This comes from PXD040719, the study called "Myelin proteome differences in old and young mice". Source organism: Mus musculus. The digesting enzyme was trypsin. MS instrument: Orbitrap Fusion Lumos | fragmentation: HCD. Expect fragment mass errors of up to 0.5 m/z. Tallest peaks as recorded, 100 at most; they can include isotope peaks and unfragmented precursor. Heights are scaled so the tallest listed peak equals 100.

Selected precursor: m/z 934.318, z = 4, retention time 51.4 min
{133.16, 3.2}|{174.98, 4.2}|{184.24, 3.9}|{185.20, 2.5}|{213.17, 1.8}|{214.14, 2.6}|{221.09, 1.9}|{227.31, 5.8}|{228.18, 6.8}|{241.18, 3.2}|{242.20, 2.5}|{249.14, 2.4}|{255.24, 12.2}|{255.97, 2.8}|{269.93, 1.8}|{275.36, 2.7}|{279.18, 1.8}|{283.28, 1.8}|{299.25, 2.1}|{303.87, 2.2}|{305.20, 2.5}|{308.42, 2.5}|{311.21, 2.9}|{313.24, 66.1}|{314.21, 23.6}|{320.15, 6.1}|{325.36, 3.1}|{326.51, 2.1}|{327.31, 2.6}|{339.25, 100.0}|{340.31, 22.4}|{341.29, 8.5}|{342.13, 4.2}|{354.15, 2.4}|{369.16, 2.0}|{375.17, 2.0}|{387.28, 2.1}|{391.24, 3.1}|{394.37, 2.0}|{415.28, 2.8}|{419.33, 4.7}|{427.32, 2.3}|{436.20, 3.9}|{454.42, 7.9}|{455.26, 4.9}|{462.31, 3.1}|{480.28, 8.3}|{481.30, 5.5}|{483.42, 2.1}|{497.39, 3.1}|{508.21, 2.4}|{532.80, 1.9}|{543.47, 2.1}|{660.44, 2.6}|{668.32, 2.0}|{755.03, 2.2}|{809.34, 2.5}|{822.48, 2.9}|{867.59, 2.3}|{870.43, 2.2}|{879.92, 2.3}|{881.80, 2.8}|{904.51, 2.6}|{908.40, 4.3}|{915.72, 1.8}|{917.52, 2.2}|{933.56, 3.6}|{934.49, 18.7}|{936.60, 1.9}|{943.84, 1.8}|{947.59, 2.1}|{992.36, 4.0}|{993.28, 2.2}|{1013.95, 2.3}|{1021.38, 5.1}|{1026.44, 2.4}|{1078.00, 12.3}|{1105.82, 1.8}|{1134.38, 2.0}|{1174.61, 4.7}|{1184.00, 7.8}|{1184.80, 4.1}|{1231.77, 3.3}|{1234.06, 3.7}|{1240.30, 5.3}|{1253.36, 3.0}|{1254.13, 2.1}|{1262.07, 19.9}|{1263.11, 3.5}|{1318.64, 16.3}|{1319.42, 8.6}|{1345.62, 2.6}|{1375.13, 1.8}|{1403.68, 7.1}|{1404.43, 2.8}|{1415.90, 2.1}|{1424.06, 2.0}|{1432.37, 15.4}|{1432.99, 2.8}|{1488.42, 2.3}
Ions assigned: 174.98 y1 +R; 1078.00 y16^2; 1134.38 y17^2 +L; 1262.07 y20^2 +GVV; 1318.64 y21^2 +L; 1432.37 y24^2 +GGI; 1488.42 y25^2 +I; 221.09 b2 +YG; 320.15 b3 +V; 419.33 b4 +V; 660.44 b7 +LGA; 313.24 y2-H2O; 427.32 y3-NH3
Proposed peptide: YGVVLGAVIGGILGVVLLLLLLFYLIRYCWLRR
Chance of being right: 0.99
PTMs: none
Explained intensity: 26%
Cleavages seen: 11 of 32
Stretches of unproven order: Y1-G2, L5-A7, G10-I12, G14-V16, L18-R32